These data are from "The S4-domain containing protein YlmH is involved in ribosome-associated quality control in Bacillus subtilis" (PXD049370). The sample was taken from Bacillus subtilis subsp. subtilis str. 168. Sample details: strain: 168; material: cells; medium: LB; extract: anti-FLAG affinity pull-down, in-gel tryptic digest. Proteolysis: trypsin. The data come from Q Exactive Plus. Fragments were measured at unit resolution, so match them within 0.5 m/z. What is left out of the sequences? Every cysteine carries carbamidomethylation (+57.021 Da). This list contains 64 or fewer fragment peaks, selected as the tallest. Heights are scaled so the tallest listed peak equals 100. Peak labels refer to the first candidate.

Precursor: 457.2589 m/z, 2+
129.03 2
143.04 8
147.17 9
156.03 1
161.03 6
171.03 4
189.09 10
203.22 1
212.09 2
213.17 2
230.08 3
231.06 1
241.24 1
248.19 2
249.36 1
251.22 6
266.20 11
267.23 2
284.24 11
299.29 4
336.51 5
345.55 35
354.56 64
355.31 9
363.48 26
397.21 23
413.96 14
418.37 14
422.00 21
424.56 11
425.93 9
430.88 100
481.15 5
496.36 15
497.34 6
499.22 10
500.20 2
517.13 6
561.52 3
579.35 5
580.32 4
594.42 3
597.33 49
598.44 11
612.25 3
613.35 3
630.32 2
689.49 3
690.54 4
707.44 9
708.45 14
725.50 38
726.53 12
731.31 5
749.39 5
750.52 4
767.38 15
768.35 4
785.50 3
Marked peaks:
147.17: y1 +K
284.24: y2 +H
397.21: y3 +I
496.36: y4 +V
597.33: y5 +T
725.50: y6 +Q
363.48: y6++
413.96: y7++ +T
189.09: b2 +ST
418.37: b4 +QT
630.32: b6 +VI
767.38: b7 +H
266.20: y2-H2O
579.35: y5-H2O
707.44: y6-H2O
708.45: y6-NH3
171.03: b2-H2O
499.22: b5-H2O
613.35: b6-NH3
749.39: b7-H2O
161.03: a2
497.34: y4 M+1
598.44: y5 M+1
726.53: y6 M+1
768.35: b7 M+1
Proposed sequence: STQTVIHK, 99%
Molecular formula: C39H68N12O13; Bond coverage: 7 of 7; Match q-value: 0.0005; Organism: Bacillus subtilis